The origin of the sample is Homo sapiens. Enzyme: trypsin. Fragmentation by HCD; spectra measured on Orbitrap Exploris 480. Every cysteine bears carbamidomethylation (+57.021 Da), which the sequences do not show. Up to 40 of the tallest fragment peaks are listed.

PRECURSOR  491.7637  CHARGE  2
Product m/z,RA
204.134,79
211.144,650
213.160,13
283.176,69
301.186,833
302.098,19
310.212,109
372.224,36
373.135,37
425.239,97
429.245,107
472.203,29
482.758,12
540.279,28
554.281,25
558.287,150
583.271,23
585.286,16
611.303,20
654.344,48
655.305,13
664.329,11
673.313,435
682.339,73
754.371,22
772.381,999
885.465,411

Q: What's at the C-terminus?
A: It is lysine (K).

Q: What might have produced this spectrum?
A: PLVDEGAPGK (prob. 0.99)

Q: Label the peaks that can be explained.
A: 772.381 -> y8, 301.186 -> y3, 211.144 -> b2, 673.313 -> y7, 885.465 -> y9, 558.287 -> y6, 310.212 -> b3, 429.245 -> y5, 425.239 -> b4, 204.134 -> y2, 682.339 -> b7, 283.176 -> y3-H2O, 654.344 -> a7, 373.135 -> int(DEGA), 372.224 -> y4, 540.279 -> y6-H2O, 554.281 -> b5, 754.371 -> y8-H2O, 611.303 -> b6, 302.098 -> int(DEG), 213.160 -> int(LV), 655.305 -> y7-H2O, 482.758 -> parent-H2O(2+), 664.329 -> b7-H2O